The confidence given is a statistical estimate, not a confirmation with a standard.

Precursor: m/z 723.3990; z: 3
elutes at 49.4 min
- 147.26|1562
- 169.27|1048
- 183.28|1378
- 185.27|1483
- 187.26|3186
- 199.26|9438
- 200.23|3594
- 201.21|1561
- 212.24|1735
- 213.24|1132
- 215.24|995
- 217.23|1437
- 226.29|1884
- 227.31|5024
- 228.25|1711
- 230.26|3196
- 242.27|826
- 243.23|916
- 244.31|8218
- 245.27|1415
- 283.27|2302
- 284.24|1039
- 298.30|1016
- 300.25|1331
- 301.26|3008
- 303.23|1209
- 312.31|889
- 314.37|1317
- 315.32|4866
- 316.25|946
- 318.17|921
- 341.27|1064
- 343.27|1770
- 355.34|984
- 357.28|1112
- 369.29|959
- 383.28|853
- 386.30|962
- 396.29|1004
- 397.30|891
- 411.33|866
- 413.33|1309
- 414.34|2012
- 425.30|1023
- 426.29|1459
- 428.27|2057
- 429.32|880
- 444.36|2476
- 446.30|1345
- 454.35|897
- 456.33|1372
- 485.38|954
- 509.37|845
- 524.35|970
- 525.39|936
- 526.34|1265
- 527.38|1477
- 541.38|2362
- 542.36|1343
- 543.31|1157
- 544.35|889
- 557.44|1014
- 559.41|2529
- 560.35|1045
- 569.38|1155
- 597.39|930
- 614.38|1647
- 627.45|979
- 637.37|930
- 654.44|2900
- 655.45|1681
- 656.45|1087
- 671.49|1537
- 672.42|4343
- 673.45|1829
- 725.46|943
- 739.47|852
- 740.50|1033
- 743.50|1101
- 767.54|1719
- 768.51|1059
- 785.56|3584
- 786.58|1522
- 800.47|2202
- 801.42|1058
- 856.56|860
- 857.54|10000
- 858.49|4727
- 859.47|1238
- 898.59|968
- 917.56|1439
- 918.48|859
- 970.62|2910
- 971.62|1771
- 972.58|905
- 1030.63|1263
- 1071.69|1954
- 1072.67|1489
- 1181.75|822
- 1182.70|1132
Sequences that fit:
1) ILSETQLLAQTIGENIEAPK: very strong
Elemental formula: C95H162N24O33
Monoisotopic mass: 2167.1736 Da
Matched intensity: 46%
Backbone bonds with an ion: 15 of 19
Protein match: NADH-ubiquinone oxidoreductase 75 kDa subunit, mitochondrial (Ndufs1, A0A7M6W5S3)
Organism: Apis mellifera
Observed mass: 2167.175 Da
Residues the ladder does not order: E4-Q6, A9-Q10
Marked peaks:
147.26 y1
199.26 a2
226.29 y2-H2O
227.31 b2
244.31 y2
298.30 y3-NH3
314.37 b3
315.32 y3
425.30 b4-H2O
444.36 y4
526.34 b5-H2O
557.44 y5
654.44 b6-H2O or y6-NH3
671.49 y6
672.42 b6
673.45 b6 iso1
767.54 b7-H2O
785.56 b7
786.58 b7 iso1
800.47 y7
801.42 y7 iso1
857.54 y8
858.49 y8 iso1
898.59 b8
970.62 y9
1071.69 y10
1072.67 y10 iso1

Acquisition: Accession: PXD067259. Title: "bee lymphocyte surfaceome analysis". organism=Apis mellifera. Experimental condition: material: hemocytes; extract: cell-surface tryptic shaving peptides. Proteins were digested with trypsin. Instrument used: Orbitrap Exploris 240. Fragmentation used: HCD. MS2 resolution: low (0.5 m/z tolerance).